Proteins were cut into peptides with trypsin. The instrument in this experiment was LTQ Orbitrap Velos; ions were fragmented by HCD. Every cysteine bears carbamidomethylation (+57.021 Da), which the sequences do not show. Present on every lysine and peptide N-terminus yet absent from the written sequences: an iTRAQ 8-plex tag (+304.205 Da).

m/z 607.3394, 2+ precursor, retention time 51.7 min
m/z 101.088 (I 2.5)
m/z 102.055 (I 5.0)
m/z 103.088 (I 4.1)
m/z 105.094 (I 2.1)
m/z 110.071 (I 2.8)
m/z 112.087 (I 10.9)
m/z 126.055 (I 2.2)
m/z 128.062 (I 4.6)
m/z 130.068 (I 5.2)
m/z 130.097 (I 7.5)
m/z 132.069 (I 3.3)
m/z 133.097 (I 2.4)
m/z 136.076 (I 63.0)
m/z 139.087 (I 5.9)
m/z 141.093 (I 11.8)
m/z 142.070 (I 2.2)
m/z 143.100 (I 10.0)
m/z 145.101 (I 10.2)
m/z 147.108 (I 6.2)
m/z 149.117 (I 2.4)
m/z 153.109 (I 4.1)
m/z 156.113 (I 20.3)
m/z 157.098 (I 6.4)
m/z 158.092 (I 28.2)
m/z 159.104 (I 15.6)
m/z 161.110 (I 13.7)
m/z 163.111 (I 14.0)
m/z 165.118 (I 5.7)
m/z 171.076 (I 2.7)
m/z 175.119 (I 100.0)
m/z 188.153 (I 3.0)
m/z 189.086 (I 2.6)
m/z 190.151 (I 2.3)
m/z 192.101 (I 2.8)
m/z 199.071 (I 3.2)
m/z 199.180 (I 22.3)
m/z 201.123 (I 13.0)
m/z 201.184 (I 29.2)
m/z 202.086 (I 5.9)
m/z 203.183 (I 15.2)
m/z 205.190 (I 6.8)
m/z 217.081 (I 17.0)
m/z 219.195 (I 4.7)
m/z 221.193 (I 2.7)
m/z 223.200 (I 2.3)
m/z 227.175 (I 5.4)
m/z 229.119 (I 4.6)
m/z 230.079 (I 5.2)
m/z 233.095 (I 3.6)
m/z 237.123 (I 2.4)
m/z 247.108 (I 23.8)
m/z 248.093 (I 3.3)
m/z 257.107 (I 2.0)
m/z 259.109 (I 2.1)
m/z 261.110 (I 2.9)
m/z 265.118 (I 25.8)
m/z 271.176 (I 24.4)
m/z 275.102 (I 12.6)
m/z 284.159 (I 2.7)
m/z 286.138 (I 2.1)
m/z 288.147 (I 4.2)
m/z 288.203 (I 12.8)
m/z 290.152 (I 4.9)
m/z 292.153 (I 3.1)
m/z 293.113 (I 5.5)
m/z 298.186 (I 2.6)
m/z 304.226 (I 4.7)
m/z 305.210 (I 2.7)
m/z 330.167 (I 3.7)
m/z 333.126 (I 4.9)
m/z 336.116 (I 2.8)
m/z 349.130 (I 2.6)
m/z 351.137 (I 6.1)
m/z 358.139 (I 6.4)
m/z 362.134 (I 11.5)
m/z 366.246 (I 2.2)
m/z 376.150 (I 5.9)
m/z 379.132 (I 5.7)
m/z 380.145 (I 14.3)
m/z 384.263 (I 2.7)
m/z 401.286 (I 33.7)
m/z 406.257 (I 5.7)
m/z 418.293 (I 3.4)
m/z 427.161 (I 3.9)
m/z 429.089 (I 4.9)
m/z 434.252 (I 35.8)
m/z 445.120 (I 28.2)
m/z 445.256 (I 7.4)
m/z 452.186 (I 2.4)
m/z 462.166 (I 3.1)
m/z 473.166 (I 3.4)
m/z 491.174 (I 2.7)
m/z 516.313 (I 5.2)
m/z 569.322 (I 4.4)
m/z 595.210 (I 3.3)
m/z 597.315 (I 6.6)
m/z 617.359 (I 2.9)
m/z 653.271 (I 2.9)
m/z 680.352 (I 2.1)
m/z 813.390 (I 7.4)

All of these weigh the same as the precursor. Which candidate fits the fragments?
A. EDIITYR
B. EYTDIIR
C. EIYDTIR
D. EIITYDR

B; EYTDIIR. Matches (b and y ions) = 2 for A, 8 for B, 3 for C and 3 for D.

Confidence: 99%
Assignments:
- y1, 175.119
- immonium Y, 136.076
- b1, 434.252
- y3, 401.286
- y1-NH3, 158.092
- y2-NH3, 271.176
- YTD internal, 380.145
- y2, 288.203
- YTD-H2O internal, 362.134
- immonium R-NH3, 112.087
- b4, 813.390
- b2, 597.315
- a1, 406.257
- y4, 516.313
- immonium E, 102.055
- a2, 569.322
- TDI internal, 330.167
- y5, 617.359
- whole tag, 305.210
- y3-NH3, 384.263
- b3-H2O, 680.352